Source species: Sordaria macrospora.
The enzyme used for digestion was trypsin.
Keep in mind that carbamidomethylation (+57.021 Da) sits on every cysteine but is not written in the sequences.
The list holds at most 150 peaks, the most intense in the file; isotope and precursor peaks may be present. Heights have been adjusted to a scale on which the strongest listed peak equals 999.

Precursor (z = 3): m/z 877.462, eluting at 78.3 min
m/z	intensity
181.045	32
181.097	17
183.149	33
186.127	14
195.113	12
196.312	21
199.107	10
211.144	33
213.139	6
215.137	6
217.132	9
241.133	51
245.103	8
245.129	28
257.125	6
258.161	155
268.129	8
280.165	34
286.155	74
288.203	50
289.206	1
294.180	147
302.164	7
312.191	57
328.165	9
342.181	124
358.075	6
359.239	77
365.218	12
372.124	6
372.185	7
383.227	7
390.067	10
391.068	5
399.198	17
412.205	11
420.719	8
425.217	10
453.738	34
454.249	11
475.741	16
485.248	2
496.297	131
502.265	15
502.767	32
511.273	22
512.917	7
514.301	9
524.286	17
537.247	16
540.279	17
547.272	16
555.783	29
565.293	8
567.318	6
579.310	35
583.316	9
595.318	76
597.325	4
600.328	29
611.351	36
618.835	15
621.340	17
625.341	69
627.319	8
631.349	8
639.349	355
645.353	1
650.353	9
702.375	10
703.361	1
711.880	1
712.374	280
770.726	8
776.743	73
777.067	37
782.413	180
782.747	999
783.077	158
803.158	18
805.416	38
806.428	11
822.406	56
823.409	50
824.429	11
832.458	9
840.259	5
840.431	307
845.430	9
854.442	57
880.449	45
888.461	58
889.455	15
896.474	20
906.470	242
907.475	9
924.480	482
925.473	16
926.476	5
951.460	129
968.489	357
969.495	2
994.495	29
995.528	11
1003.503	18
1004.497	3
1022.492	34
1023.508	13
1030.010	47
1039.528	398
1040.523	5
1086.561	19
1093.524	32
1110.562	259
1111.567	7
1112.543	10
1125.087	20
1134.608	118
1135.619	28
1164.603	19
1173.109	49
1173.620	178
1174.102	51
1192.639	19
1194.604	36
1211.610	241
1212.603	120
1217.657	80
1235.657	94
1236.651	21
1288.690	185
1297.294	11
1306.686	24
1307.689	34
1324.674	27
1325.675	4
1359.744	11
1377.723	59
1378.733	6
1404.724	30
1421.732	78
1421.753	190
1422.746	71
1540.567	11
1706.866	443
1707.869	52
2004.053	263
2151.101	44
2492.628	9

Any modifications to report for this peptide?
No modification to report.

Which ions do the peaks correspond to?
y2 +LR: 288.203
y3 +A: 359.239
y4 +H: 496.297
y5 +E: 625.341
y6 +S: 712.374
y7 +Q: 840.431
y7++: 420.719
y8 +Q: 968.489
y9 +A: 1039.528
y10 +A: 1110.562
y10++: 555.783
y11 +T: 1211.610
y13 +PL: 1421.753
y15++ +ST: 805.416
y16 +P: 1706.866
y19 +PTV: 2004.053
y20 +F: 2151.101
y22++ +PP: 1173.109
y22+++: 782.413
b2 +WV: 286.155
b5 +PPF: 627.319
b12: 1306.686
y7-NH3++: 412.205
y8-NH3: 951.460
y8-H2O++: 475.741
y9-NH3: 1022.492
y10-NH3: 1093.524
y10-NH3++: 547.272
y13-NH3: 1404.724
y13-H2O++: 702.375
y16-NH3++: 845.430
y22-NH3++: 1164.603
a2: 258.161
int(PT-H2O): 181.097
int(PL-CO): 183.149
int(PP): 195.113
int(PT): 199.107
int(PL): 211.144
int(LT): 215.137
int(PF-CO): 217.132
int(PF): 245.129
int(QQ): 257.125
int(VPP): 294.180
int(TPL): 312.191
int(PPF): 342.181
int(TAAQ): 372.185
int(PLTA): 383.227
int(AAQQ): 399.198
int(PPFPT): 540.279
int(PSTPLT): 597.325
int(PPFPTV): 639.349
y2 isotope: 289.206
y8 isotope: 969.495
y9 isotope: 1040.523
y10 isotope: 1111.567
y11 isotope: 1212.603
b12 isotope: 1307.689
y13 isotope: 1422.746
y16 isotope: 1707.869

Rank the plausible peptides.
{"WVPPFPTVPSTPLTAAQQSEHALR": "firm, 99%"}